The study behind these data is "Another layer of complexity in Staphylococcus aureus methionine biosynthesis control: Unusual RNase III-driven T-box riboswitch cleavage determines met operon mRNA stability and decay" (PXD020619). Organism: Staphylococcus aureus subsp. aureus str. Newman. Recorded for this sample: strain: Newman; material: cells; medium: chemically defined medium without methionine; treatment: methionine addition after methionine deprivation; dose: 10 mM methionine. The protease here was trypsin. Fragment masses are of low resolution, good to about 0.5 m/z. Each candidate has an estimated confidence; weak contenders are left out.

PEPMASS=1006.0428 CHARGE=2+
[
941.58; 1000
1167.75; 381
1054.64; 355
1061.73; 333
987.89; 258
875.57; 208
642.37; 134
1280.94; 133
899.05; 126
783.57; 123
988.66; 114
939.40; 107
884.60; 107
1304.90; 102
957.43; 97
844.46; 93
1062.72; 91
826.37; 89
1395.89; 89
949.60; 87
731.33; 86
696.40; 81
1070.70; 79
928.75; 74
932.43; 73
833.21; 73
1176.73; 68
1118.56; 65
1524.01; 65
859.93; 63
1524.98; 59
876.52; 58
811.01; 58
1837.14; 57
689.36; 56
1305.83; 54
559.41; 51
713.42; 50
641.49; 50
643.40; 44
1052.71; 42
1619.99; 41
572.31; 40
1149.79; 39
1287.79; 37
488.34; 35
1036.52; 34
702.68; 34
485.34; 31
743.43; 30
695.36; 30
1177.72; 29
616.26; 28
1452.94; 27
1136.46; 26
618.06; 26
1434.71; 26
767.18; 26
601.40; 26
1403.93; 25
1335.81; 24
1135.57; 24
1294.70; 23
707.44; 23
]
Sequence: LTSGQEDILIGTSHASLIR
Assignment confidence: confident, 99%
PTMs: none
Formula: C86H147N25O30
Cleavages seen: 13 of 18
Neutral mass: 2010.071 Da
Residues whose order the peaks leave open: S3-E6, S16-I18
Peak identities:
488.34  y4
559.41  y5
616.26  b6
696.40  y6
713.42  b7-H2O
731.33  b7
783.57  y7
826.37  b8-H2O
844.46  b8
884.60  y8
899.05  y17²⁺
939.40  b9-H2O
941.58  y9
949.60  y18²⁺
957.43  b9
1052.71  b10-H2O
1054.64  y10
1070.70  b10
1149.79  y11-H2O
1167.75  y11
1280.94  y12
1287.79  a13
1395.89  y13
1434.71  b14-H2O
1452.94  b14
1837.14  b18